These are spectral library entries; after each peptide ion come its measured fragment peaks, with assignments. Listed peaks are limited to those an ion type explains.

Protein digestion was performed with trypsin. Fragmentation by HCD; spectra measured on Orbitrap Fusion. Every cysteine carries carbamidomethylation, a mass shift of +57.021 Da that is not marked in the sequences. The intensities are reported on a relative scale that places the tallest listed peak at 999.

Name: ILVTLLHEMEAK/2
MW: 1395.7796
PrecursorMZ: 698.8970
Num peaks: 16
129.102 692 y1-H2O
130.086 334 y1-NH3
147.112 619 y1
199.180 999 a2
200.139 262 y2-H2O
201.123 437 y2-NH3
218.150 349 y2
227.175 944 b2
536.278 174 y9²⁺
585.812 196 y10²⁺
607.274 188 y5
744.335 480 y6
857.417 391 y7
970.500 256 y8
1071.548 619 y9
1170.615 396 y10
Confidence: 0.99

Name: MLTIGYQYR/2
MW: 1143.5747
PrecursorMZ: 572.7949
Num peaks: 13
136.076 999 Imm-Y
175.119 199 y1
217.137 813 a2
245.132 237 b2
328.169 196 b3-H2O
346.179 159 b3
385.245 146 LTIG internal
466.241 69 y3
629.304 120 y4
686.325 828 y5
799.409 342 y6
900.456 833 y7
1013.539 107 y8
Confidence: 0.99

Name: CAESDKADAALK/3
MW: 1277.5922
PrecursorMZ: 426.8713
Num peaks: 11
129.102 999 y1-H2O
130.086 730 y1-NH3
133.043 129 a1
147.113 876 y1
204.080 180 a2
232.075 70 b2
260.197 184 y2
402.272 107 y4
459.749 70 y9²⁺
515.263 81 y10-H2O²⁺
588.335 106 y6
Confidence: 0.99

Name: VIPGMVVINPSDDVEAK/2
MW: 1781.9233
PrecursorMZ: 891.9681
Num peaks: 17
147.112 397 y1
185.164 270 a2
200.139 138 y2-H2O
201.123 318 y2-NH3
213.159 256 b2
218.149 259 y2
286.121 749 PGM internal
385.190 820 PGMV internal
446.261 109 y4
484.258 689 PGMVV internal
597.341 297 b6
785.889 226 y15²⁺
860.399 999 y8
974.440 667 y9
1087.524 744 y10
1186.593 576 y11
1285.661 243 y12
Confidence: 0.99